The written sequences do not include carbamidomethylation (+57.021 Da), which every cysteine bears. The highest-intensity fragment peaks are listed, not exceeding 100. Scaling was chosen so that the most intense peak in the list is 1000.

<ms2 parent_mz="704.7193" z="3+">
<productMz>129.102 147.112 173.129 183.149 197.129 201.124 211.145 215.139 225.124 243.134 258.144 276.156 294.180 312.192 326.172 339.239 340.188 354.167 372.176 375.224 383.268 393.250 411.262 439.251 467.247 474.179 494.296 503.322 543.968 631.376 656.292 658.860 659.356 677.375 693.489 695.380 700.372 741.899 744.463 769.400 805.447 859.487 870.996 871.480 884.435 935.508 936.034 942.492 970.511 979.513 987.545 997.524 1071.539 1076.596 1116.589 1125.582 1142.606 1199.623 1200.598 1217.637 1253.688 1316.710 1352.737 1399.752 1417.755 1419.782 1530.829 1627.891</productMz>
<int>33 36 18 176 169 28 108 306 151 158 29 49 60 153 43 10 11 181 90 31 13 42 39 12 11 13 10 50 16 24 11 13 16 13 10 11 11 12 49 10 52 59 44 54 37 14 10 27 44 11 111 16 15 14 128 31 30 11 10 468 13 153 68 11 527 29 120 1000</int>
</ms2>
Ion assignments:
- 147.11: y1 +K
- 276.16: y2 +E
- 375.22: y3 +V
- 503.32: y4 +K
- 631.38: y5 +Q
- 744.46: y6 +I
- 859.49: y7 +D
- 987.55: y8 +Q
- 1116.59: y9 +E
- 1217.64: y10 +T
- 1316.71: y11 +V
- 658.86: y11²⁺
- 1417.76: y12 +T
- 1530.83: y13 +I
- 1627.89: y14 +P
- 871.00: y15²⁺ +L
- 935.51: y16²⁺ +E
- 243.13: b2 +EL
- 372.18: b3 +E
- 129.10: y1-H2O
- 258.14: y2-H2O
- 970.51: y8-NH3
- 1199.62: y10-H2O
- 1200.60: y10-NH3
- 1399.75: y12-H2O
- 700.37: y12-H2O²⁺
- 805.45: y14-H2O²⁺
- 225.12: b2-H2O
- 354.17: b3-H2O
- 467.25: b4-H2O
- 215.14: a2
- 173.13: TV-CO internal
- 183.15: LP-CO internal
- 201.12: TV internal
- 211.15: LP internal
- 294.18: PIT-H2O internal
- 312.19: PIT internal
- 340.19: ELP internal
- 411.26: PITV internal
- 474.18: TEQD internal
- 659.36: y11²⁺ iso1
Call: ELELPITVTEQDIQKVEK
Conf.: secure, 99%
Mods: none; Molecular formula: C93H158N22O33; Bonds covered: 16 of 17; Organism: Trichoplusia ni; Precursor neutral mass: 2111.136 Da; Stretches of unproven order: E1-L2

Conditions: The study's record names Spodoptera frugiperda and Trichoplusia ni. The protease here was trypsin. Fragment m/z values are singly charged equivalents where a charge could be assigned, and as recorded otherwise.